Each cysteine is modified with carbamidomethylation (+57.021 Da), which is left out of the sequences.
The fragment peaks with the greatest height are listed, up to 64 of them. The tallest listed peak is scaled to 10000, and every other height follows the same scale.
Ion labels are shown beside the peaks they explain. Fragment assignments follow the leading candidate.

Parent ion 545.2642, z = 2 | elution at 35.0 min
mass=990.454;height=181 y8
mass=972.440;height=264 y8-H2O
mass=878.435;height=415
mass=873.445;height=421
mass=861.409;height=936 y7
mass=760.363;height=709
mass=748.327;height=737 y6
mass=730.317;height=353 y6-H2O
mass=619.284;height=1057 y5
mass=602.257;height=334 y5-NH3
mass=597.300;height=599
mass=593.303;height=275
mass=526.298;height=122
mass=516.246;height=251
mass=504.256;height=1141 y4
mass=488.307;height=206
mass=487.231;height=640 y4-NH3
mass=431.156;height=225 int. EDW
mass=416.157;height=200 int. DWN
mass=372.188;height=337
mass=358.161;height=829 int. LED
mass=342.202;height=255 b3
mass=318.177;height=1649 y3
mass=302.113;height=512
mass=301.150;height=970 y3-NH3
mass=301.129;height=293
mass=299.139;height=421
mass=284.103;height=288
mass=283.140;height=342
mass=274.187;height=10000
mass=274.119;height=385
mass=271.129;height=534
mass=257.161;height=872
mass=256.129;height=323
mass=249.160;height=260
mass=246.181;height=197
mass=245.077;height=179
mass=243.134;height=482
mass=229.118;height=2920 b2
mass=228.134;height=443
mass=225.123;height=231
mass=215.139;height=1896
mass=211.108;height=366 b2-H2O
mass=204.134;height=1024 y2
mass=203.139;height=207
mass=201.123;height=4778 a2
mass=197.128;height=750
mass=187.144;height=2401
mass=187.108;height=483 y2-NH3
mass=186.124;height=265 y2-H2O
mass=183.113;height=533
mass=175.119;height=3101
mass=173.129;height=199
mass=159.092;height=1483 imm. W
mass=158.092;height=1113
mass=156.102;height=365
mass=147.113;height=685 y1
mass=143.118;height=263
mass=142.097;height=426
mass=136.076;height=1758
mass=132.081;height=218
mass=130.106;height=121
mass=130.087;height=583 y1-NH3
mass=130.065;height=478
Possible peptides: {"VQ(deam)LEDWNGK": "99%"}
PTMs: deamidation on Q2
Share of listed intensity explained: 40%
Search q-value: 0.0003
From protein: Fibrinogen gamma chain (FGG, F6W2Y1)
Measured neutral mass: 1088.514 Da
Residues the ladder does not order: none

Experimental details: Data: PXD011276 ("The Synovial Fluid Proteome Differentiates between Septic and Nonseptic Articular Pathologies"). The sample under study is from Equus caballus. The protein sample was treated with trypsin for digestion. Mass spectrometer used: Q Exactive.